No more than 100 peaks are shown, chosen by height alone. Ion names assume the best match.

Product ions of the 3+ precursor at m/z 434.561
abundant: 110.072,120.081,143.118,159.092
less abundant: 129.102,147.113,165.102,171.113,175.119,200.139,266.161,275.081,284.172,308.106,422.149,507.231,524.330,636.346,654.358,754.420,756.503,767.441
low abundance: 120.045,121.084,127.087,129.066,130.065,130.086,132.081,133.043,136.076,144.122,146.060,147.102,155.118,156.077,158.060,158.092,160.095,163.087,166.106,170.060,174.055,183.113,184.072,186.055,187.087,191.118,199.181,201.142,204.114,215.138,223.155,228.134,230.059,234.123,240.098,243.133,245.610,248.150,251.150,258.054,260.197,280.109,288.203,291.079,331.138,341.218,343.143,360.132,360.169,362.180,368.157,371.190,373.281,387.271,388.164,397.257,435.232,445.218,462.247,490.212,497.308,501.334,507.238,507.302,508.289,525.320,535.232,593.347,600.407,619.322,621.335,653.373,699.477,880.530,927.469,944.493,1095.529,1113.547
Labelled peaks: 147.113 -> y1 +K, 284.172 -> y2 +H, 397.257 -> y3 +L, 525.320 -> y4 +Q, 654.358 -> y5 +E, 767.441 -> y6 +L, 880.530 -> y7 +I, 308.106 -> b2 +FC[Carbamidomethyl], 422.149 -> b3 +N, 535.232 -> b4 +I, 129.102 -> y1-18, 130.086 -> y1-17, 266.161 -> y2-18, 507.302 -> y4-18, 508.289 -> y4-17, 636.346 -> y5-18, 280.109 -> a2, 507.238 -> a4, 341.218 -> internal-NIL, 371.190 -> internal-LEQ, 388.164 -> internal-C[Carbamidomethyl]NI, 110.072 -> imm H, 120.081 -> imm F, 133.043 -> imm C(cam), 121.084 -> imm F M+1
Rank 1: FC[Carbamidomethyl]NILEQLHK
Estimated confidence: 99%
Also possible: none found
Modifications: carbamidomethylation on C2 | Share of listed intensity explained: 44% | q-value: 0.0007 | Neutral mass: 1300.661 Da | Residues the ladder does not order: F1-C2

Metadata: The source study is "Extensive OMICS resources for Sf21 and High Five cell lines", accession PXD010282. Species listed for the study: Spodoptera frugiperda and Trichoplusia ni. The proteins were cleaved with trypsin. Fragment m/z values are singly charged equivalents where a charge could be assigned, and as recorded otherwise.